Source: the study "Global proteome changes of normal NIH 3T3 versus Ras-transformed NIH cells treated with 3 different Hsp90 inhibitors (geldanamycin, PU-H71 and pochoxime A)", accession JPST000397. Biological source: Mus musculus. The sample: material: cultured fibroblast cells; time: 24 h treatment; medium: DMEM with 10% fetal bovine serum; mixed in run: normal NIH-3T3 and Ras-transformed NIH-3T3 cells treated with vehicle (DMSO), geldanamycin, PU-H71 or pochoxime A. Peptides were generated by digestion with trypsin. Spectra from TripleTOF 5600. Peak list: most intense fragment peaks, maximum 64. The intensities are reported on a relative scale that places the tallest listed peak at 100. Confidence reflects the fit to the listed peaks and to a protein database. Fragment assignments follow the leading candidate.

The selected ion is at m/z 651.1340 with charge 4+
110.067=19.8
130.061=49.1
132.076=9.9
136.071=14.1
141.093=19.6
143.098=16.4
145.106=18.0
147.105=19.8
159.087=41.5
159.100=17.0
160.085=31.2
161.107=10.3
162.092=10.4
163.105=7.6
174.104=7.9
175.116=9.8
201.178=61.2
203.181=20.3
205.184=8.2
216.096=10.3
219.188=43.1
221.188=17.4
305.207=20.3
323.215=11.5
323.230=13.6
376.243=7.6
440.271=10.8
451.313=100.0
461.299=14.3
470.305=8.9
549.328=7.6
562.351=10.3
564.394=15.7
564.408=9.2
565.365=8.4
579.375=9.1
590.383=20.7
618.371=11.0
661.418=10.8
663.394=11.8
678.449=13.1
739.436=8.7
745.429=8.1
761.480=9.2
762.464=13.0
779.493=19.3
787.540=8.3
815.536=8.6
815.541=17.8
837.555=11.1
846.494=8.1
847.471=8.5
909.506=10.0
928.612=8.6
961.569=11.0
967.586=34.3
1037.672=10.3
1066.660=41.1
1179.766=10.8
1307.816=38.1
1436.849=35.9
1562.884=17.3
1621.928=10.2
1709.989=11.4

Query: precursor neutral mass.
2600.507 Da, from (m/z − 1.00728) × 4.

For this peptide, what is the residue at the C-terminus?
Lysine (K).

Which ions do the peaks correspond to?
y1 451.313 | y2 564.408 | y3 678.449 | y4 779.493 | b3 967.586 | b4 1066.660 | b5 1179.766 | b5++ 590.383 | b6 1307.816 | b7 1436.849 | b9 1709.989 | y3-NH3 661.418 | y4-H2O 761.480 | y4-NH3 762.464 | b9-H2O++ 846.494

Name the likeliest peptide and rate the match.
(+304.21)-TK(+304.21)EVIQEWSLTNIK(+304.21)
Reliability: 99%

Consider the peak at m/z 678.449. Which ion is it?
At m/z 678.449 the ion is y3, which denotes the last 3 residues (NIK), charge 1+.

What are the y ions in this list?
y1, y2, y3 and y4.

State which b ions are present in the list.
b3, b4, b5, b6, b7 and b9.